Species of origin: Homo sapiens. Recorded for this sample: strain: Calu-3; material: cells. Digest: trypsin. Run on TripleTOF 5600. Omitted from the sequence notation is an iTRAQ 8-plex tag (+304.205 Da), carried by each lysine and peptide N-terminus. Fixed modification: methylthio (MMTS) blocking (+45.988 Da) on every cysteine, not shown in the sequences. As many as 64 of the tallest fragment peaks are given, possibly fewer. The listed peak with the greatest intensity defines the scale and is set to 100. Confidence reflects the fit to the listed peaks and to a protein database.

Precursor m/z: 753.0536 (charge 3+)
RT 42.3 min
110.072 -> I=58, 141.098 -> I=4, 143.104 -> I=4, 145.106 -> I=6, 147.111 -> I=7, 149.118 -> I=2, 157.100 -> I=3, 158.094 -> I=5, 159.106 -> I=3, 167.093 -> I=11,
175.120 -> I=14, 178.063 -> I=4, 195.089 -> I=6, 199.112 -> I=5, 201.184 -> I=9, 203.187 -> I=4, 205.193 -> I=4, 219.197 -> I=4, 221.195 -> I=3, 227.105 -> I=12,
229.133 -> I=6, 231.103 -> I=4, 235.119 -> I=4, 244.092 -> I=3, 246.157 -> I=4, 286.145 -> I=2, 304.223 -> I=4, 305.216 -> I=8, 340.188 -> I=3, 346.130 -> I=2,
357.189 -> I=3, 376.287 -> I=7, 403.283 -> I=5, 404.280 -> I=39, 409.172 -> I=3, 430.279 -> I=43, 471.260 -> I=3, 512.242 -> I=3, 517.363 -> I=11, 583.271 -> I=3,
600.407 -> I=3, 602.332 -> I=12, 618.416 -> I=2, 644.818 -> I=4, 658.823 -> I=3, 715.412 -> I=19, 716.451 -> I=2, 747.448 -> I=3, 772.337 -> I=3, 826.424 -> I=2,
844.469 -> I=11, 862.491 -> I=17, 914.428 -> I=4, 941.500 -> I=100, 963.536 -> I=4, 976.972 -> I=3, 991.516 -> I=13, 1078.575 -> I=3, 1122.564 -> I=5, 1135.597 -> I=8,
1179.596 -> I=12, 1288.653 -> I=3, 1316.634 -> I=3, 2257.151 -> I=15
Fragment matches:
mz,ion
175.120,y1
246.157,y2
430.279,y4
602.332,y6
715.412,y7
844.469,y8
941.500,y9
471.260,y9^2+
1078.575,y10
1135.597,y11
404.280,b1
517.363,b2
618.416,b3
747.448,b4
862.491,b5
991.516,b6
1122.564,b7
1179.596,b8
1316.634,b9
658.823,b9^2+
914.428,b14^2+
158.094,y1-NH3
229.133,y2-NH3
600.407,b3-H2O
376.287,a1
963.536,a6
1288.653,a9
2257.151,precursor
167.093,internal GH-CO
195.089,internal GH
227.105,internal PE
235.119,internal HP
244.092,internal GDA
340.188,internal PEI
583.271,internal PEIGDA
110.072,imm. H
305.216,cleaved tag
First choice: VLTEDEMGHPEIGDAIAR, 99%
Chemical formula: C89[13C]7H157N26[15N]O33S
Monoisotopic mass: 2256.1363 Da
Mass error: +1.2 ppm
Explained intensity: 82%
Bond coverage: 15 of 17
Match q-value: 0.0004
Taxon: Homo sapiens
Neutral mass: 2256.139 Da
Residues whose order the peaks leave open: G13-D14, A15-I16